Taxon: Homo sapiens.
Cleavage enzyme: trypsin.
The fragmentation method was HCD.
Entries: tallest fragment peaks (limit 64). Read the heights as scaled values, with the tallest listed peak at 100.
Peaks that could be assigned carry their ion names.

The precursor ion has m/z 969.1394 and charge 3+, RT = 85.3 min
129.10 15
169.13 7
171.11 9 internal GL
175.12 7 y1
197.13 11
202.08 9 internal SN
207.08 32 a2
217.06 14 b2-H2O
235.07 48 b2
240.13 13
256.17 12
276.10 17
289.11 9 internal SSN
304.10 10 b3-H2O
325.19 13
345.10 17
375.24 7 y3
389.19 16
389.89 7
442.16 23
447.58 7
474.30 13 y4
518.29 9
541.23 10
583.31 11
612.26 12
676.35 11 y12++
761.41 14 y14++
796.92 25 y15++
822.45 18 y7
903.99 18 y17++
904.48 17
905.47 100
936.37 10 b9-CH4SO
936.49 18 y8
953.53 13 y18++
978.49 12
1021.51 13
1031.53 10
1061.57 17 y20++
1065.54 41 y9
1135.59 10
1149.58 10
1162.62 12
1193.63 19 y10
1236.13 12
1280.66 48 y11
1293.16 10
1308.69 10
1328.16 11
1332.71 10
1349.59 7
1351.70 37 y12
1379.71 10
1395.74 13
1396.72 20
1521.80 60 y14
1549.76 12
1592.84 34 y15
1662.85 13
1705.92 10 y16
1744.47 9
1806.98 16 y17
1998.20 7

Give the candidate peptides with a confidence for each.
M(+15.99)SSNSNFSEVTLAGLASKENFSNVSLR (high, 99%)
Another precursor seems to contribute: M(+15.99)QLSAELQSDTEEILSK, charge 2, m/z 969.47; its peaks: b2 276.10, b3 389.19, y9 1021.51, b12 1349.59, y14 1549.76, y15 1662.85